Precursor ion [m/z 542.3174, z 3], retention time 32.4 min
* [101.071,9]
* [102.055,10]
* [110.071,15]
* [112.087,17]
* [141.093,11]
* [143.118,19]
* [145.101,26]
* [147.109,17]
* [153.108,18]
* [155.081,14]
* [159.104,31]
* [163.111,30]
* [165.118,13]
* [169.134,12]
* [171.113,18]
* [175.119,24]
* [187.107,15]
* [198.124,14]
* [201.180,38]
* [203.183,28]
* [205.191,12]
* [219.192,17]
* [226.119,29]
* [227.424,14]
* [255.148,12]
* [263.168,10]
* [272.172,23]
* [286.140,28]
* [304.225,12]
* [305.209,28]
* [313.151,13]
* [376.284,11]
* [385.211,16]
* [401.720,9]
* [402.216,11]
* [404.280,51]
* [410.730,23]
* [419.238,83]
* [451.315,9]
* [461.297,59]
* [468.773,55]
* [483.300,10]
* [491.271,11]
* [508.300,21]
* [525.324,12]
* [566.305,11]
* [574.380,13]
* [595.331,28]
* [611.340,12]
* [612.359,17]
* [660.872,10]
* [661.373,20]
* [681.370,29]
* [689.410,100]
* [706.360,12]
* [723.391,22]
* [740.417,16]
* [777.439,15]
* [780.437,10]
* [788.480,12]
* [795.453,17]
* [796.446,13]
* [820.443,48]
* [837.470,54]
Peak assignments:
| m/z | ion |
|---|---|
| 175.119 | y1 |
| 272.172 | y2 |
| 525.324 | y4 |
| 263.168 | y4(2+) |
| 612.359 | y5 |
| 740.417 | y6 |
| 837.470 | y7 |
| 419.238 | y7(2+) |
| 468.773 | y8(2+) |
| 611.340 | y11(2+) |
| 404.280 | b1 |
| 461.297 | b2 |
| 574.380 | b3 |
| 689.410 | b4 |
| 788.480 | b5 |
| 255.148 | y2-17 |
| 508.300 | y4-17 |
| 595.331 | y5-17 |
| 723.391 | y6-17 |
| 820.443 | y7-17 |
| 410.730 | y7-17(2+) |
| 376.284 | a1 |
| 143.118 | internal-GI-28 |
| 171.113 | internal-GI |
| 198.124 | internal-PQ-28 |
| 226.119 | internal-PQ |
| 286.140 | internal-GID |
| 313.151 | internal-PQS |
| 385.211 | internal-GIDV |
| 566.305 | internal-PQSPR |
| 101.071 | imm. Q |
| 112.087 | imm. R-17 |
Assignment: [iTRAQ8plex]-VGIDVPQSPRPR [99%]
Monoisotopic mass: 1623.9363 Da
Error: -3.7 ppm
Explained intensity: 62%
Backbone bonds with an ion: 10 of 11
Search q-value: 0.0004
Measured neutral mass: 1623.930 Da

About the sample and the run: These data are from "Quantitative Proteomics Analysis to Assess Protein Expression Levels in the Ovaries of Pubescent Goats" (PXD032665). Species of origin: Capra hircus. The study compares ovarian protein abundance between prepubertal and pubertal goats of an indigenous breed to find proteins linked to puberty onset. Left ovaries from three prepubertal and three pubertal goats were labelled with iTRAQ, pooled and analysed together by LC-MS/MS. Sample conditions: strain: Anhui white goat; material: ovary; itraq mix: prepubertal and pubertal ovaries. Digest: trypsin. Measurements were performed with Q Exactive HF as the instrument.